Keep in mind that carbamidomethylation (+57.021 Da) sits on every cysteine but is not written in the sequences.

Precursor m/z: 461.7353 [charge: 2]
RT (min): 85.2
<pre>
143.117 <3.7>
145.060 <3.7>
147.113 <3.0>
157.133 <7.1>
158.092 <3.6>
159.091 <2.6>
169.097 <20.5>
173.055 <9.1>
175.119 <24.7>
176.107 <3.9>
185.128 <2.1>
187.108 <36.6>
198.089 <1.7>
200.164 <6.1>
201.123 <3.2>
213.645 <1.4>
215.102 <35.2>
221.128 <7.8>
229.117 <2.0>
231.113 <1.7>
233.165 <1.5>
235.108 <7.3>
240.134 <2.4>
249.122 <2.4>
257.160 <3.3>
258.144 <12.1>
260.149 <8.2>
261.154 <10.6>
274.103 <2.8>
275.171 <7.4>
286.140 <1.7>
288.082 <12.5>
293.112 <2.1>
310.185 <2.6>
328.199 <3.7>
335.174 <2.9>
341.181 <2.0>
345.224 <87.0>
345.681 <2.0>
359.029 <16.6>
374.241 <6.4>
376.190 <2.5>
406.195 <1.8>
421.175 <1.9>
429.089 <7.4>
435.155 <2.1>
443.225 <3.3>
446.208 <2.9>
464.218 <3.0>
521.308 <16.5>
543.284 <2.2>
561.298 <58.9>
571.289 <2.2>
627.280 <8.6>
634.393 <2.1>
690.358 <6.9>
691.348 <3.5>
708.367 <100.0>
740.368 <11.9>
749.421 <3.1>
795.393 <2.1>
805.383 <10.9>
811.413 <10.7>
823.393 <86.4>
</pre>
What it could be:
1. VDFTDGIR, probability 99%
Mods: none
Molecular formula: C40H63N11O14
Theoretical neutral mass: 921.4556 Da
Explained intensity: 67%
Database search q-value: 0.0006
Neutral mass: 921.456 Da
Order not shown by the fragments: T4-D5, G6-I7
Interpreted peaks:
- 708.367: y6
- 345.224: y3
- 823.393: y7
- 561.298: y5
- 187.108: a2
- 215.102: b2
- 175.119: y1
- 805.383: y7-H2O
- 173.055: int DG
- 221.128: int FT-CO
- 690.358: y6-H2O
- 145.060: int DG-CO
- 328.199: y3-NH3
- 158.092: y1-NH3
- 443.225: y4-NH3
- 274.103: int TDG
- 249.122: int FT
- 543.284: y5-H2O
- 345.681: y6-H2O²⁺
- 286.140: int DGI
- 231.113: int FT-H2O

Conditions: Sample details: organism: Bdellovibrio bacteriovorus; material: cells; extract: whole cell extract; method: Q Exactive, HCD, 120 min gradient. The protein sample was treated with trypsin for digestion. Fragmentation technique: HCD.